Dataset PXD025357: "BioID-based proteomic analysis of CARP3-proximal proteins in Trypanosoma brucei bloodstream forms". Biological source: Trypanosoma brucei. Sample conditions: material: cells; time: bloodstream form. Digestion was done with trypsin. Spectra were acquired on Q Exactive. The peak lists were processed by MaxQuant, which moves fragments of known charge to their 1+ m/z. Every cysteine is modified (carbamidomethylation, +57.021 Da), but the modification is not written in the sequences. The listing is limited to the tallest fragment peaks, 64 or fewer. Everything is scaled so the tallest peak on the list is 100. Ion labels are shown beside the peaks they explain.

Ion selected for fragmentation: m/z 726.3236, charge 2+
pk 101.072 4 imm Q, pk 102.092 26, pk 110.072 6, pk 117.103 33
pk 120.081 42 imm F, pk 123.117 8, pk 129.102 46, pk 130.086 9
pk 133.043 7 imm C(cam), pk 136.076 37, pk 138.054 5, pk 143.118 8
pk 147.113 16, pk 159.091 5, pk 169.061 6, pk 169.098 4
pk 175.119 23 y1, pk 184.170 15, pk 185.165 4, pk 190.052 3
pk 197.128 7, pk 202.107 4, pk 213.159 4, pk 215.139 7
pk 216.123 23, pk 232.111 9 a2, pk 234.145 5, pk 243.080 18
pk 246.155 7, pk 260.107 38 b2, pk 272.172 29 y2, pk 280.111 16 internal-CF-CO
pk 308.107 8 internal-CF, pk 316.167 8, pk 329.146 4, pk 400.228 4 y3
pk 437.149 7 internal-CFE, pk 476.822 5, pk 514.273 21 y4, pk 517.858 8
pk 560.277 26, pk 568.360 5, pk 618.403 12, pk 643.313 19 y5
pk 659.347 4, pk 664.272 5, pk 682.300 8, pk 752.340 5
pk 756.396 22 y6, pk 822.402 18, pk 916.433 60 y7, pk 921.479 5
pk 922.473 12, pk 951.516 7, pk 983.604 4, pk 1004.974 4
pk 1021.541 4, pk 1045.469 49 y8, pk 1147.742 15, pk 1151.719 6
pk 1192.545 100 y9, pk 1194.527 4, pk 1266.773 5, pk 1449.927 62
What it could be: {"VCFECLENQPR": 0.99}
Modified residues: only the fixed ones; Precursor error: -0.5 ppm; Matched intensity: 46%; Source protein: ADP-ribosylation factor GTPase activating protein, putative (Tb11.01.0920, Q384B0); Position in protein: 23-33; Protein's organism: Trypanosoma brucei; Neutral mass: 1450.633 Da